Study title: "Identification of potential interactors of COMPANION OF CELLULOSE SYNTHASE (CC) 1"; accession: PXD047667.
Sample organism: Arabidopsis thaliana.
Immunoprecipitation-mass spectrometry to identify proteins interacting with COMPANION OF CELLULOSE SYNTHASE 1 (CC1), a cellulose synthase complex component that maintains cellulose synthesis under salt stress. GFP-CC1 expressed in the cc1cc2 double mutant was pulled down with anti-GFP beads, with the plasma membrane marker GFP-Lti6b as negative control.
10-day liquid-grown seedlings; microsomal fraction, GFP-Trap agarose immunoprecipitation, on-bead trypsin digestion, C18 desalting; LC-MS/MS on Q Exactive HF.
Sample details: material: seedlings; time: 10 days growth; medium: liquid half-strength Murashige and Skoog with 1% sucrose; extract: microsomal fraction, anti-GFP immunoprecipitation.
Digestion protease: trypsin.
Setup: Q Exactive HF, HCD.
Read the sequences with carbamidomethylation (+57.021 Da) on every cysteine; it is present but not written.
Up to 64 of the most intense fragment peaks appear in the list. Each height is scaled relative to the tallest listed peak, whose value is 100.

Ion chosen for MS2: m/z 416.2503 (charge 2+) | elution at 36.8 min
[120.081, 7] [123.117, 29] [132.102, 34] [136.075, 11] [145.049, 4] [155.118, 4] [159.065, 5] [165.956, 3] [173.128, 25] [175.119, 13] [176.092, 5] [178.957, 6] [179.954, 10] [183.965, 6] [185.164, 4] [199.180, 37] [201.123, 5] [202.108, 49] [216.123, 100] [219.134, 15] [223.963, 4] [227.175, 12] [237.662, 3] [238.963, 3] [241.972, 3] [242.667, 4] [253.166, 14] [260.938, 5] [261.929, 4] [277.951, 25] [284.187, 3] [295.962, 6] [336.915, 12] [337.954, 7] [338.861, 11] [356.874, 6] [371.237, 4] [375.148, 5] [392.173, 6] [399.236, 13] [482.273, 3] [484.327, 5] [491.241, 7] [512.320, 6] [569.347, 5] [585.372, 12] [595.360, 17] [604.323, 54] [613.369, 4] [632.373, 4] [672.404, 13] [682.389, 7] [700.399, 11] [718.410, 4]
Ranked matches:
1. IRELTSL (confident)
Modifications: none
Error: -0.1 ppm
Explained intensity: 24%
Backbone bonds with an ion: 5 of 6
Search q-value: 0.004
Precursor neutral mass: 830.486 Da
Fragment annotation: y1 132.102, y2 219.134, y6 718.410, b3 399.236, b4 512.320, b5 613.369, b6 700.399, y2-H2O 201.123, b2-NH3 253.166, b5-H2O 595.360, b6-H2O 682.389, a3 371.237, a4 484.327, a5 585.372, a6 672.404